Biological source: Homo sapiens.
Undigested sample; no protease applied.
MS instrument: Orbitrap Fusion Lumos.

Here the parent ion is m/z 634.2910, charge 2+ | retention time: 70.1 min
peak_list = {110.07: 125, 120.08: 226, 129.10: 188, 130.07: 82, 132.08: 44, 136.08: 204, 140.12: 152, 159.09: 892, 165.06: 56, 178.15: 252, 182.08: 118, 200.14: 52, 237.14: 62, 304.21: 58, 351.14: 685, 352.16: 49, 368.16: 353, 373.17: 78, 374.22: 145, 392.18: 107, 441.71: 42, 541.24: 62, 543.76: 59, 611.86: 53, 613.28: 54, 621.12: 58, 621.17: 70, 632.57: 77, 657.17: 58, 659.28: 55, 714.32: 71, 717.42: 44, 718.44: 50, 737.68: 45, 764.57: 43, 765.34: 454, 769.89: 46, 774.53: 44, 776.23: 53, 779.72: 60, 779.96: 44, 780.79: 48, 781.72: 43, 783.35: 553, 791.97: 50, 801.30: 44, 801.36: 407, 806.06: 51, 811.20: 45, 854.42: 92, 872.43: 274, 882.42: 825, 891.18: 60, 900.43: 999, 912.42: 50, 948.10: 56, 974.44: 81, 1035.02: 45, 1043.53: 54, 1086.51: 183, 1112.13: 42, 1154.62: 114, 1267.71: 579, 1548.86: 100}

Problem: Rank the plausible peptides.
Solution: HVDFGGTSVWY, 99%

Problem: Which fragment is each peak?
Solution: 182.08 y1, 368.16 y2, 237.14 b2, 352.16 b3, 613.28 b6, 714.32 b7, 801.36 b8, 900.43 b9, 1086.51 b10, 543.76 b10^2+, 783.35 b8-18, 392.18 b8-18^2+, 882.42 b9-18, 441.71 b9-18^2+, 872.43 a9, 110.07 imm H, 120.08 imm F, 136.08 imm Y, 159.09 imm W

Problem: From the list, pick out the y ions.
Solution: y1 and y2.

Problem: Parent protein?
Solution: Lysine-specific demethylase 2A (KDM2A, Q9Y2K7), residues 212 to 222.

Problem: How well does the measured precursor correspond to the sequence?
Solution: Taking 634.2907 as the calculated m/z, the error equals +0.4 ppm.